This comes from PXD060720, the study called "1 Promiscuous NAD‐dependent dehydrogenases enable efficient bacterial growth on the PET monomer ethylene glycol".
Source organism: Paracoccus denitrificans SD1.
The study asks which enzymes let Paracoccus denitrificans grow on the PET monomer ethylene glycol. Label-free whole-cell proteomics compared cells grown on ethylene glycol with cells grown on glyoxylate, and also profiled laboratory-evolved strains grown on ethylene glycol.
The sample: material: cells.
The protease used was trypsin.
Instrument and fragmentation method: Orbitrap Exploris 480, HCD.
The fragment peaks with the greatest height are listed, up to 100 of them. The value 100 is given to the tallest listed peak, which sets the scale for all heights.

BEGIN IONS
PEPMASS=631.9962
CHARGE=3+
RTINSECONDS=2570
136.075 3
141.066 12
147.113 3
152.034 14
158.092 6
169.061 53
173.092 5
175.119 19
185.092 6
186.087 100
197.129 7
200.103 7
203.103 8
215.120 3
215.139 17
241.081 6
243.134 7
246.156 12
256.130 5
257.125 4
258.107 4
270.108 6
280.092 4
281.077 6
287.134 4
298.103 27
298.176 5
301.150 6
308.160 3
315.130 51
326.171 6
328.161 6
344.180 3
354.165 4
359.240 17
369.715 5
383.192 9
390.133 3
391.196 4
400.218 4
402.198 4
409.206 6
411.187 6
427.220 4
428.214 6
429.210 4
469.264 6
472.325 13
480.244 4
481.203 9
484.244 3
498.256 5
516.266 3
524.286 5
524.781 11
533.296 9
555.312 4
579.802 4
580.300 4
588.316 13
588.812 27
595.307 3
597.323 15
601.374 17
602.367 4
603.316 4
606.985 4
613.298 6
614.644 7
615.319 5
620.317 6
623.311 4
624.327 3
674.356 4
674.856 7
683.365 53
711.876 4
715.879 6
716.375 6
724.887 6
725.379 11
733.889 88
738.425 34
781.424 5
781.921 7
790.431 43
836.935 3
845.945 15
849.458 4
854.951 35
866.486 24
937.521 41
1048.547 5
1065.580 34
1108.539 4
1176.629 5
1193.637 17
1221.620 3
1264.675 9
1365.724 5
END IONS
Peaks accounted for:
175.119: y1
246.156: y2
359.240: y3
472.325: y4
738.425: y6
369.715: y6(2+)
866.486: y7
937.521: y8
469.264: y8(2+)
1065.580: y9
533.296: y9(2+)
1193.637: y10
597.323: y10(2+)
1264.675: y11
1365.724: y12
683.365: y12(2+)
733.889: y13(2+)
790.431: y14(2+)
854.951: y15(2+)
186.087: b2
315.130: b3
428.214: b4
849.458: y7-NH3
1048.547: y9-NH3
524.286: y9-H2O(2+)
524.781: y9-NH3(2+)
588.316: y10-H2O(2+)
588.812: y10-NH3(2+)
624.327: y11-NH3(2+)
674.356: y12-H2O(2+)
674.856: y12-NH3(2+)
724.887: y13-H2O(2+)
725.379: y13-NH3(2+)
781.424: y14-H2O(2+)
781.921: y14-NH3(2+)
845.945: y15-H2O(2+)
169.061: b2-NH3
298.103: b3-NH3
411.187: b4-NH3
158.092: a2
287.134: a3
400.218: a4
173.092: int TA
185.092: int TT-H2O
197.129: int LT-H2O
200.103: int AQ
203.103: int TT
215.139: int LT
243.134: int EL
257.125: int QQ
258.107: int QE
301.150: int TAQ
326.171: int ELT-H2O
328.161: int AQQ
344.180: int ELT
402.198: int TTAQ
429.210: int TAQQ
Top hit: GQELTTAQQAQHEILAR (very strong)
PTMs: none
Elemental formula: C79H132N26O28
Precursor error: -1.9 ppm
Explained intensity: 81%
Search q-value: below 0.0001
Protein: ParB/Sulfiredoxin domain-containing protein (Pden_3840, A1B8R2)
Residues: 81-97
Protein's organism: Paracoccus denitrificans